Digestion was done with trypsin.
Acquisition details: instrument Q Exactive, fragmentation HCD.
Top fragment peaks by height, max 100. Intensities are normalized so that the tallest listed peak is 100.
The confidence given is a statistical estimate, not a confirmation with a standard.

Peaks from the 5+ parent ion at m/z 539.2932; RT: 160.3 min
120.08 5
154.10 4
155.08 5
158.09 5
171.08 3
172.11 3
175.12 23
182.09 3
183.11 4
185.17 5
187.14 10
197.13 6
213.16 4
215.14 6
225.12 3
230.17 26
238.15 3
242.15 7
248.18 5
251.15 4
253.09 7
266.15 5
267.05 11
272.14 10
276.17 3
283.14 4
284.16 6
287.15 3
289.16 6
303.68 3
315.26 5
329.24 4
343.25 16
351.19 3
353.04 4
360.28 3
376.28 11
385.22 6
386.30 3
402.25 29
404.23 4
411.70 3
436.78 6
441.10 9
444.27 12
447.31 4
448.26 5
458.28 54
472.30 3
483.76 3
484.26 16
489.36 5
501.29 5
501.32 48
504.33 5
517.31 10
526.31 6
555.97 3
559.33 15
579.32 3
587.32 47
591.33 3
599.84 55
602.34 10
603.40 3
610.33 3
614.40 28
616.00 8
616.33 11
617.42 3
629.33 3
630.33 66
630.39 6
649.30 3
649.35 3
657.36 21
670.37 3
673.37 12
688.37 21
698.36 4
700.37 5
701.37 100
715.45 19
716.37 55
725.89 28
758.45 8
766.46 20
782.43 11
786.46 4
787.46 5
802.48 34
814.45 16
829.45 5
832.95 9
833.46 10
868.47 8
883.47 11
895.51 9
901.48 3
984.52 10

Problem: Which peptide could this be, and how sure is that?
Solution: [TMT6plex]-LDEELQATLHDFRHQILQTR [99%]

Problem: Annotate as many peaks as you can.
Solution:
599.84 → y9^2
716.37 → b4
458.28 → b2
587.32 → b3
725.89 → y11^2
230.17 → intact tag
175.12 → y1
657.36 → y10^2
688.37 → a4
343.25 → b1
484.26 → y11^3
559.33 → a3
782.43 → y12^2
517.31 → y4
833.46 → y13^2+i
895.51 → y7
832.95 → y13^2
758.45 → y6
868.47 → y14^2
630.39 → y5
526.31 → y8^2
315.26 → a1
829.45 → b5
120.08 → Imm-F
158.09 → y1-NH3
448.26 → y7^2
404.23 → y3
698.36 → b4-H2O
591.33 → y9-NH3^2
579.32 → y14^3
276.17 → y2

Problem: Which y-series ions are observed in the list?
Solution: y1, y2, y3, y4, y5, y6, y7, y8, y9, y10, y11, y12, y13 and y14.

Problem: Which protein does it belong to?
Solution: Pulmonary surfactant-associated protein A1 (SFTPA1, Q8IWL2), residues 103 to 122 (not unique: other genes encoding it, 1).